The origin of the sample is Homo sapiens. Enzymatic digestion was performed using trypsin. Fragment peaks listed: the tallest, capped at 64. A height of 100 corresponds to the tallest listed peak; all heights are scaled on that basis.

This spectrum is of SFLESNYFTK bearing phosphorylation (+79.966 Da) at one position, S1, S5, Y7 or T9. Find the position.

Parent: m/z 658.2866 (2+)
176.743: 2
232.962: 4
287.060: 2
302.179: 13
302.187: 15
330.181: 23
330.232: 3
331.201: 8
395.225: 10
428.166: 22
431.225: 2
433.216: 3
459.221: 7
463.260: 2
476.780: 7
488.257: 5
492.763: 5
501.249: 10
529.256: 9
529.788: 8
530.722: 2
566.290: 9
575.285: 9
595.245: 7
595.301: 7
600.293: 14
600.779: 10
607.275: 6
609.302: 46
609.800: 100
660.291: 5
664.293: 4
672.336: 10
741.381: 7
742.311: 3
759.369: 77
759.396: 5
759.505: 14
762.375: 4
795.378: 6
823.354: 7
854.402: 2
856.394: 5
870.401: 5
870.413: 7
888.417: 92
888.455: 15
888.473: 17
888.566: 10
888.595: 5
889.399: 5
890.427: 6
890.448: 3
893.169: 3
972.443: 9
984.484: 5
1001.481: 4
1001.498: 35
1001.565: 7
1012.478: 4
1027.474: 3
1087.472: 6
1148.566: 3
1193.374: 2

Answer: S1 (S(ph)FLESNYFTK). The modification must be on S1, not on S5, to fit y6 at 759.369, y7 at 888.417 and y8 at 1001.498. Placement on S1 fits y6 at 759.369, y7 at 888.417 and y8 at 1001.498; placement on Y7 does not. y6 at 759.369, y7 at 888.417 and y8 at 1001.498 can be matched with the modification on S1, but not with it on T9.

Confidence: near certain, 99%
Assignments:
330.181	b3-H3PO4
395.225	y3
428.166	b3
459.221	b4-H3PO4
501.249	y8^2+
609.302	parent-H3PO4^2+
660.291	b6-H3PO4
672.336	y5
759.369	y6
823.354	b7-H3PO4
870.401	y7-H2O
888.417	y7
984.484	y8-NH3
1001.498	y8
1148.566	y9